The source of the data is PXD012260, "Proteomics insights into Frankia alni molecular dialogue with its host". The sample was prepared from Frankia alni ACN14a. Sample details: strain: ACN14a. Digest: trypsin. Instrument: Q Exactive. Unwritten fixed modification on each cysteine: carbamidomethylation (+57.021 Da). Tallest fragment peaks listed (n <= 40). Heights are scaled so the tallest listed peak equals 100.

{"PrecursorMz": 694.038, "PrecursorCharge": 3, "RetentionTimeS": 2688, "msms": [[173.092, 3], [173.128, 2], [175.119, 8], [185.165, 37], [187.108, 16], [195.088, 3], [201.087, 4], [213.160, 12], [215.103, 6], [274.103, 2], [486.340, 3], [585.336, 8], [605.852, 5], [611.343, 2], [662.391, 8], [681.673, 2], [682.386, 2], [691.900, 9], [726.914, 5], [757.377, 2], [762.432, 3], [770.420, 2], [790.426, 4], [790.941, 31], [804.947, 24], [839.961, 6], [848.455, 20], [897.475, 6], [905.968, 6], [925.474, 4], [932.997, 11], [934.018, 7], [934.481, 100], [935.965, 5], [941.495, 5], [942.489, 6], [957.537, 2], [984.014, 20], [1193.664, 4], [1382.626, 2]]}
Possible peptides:
* IVGDDGAELPRGEVGEIVVR (0.99)
PTMs: none | Molecular formula: C89H150N26O31 | Theoretical neutral mass: 2079.0960 Da | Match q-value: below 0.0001 | Residues the ladder does not order: P10-R11, G12-E16, I17-V19
Annotated peaks: internal AE-CO (173.092), y1 (175.119), a2 (185.165), internal AE (201.087), b2 (213.160), y4 (486.340), y11(2+) (605.852), y12(2+) (662.391), y13(2+) (726.914), y14(2+) (762.432), y15(2+) (790.941), y16(2+) (848.455), y17(2+) (905.968), y18-H2O(2+) (925.474), y18(2+) (934.481), y9 (957.537), y19(2+) (984.014), y11-NH3 (1193.664)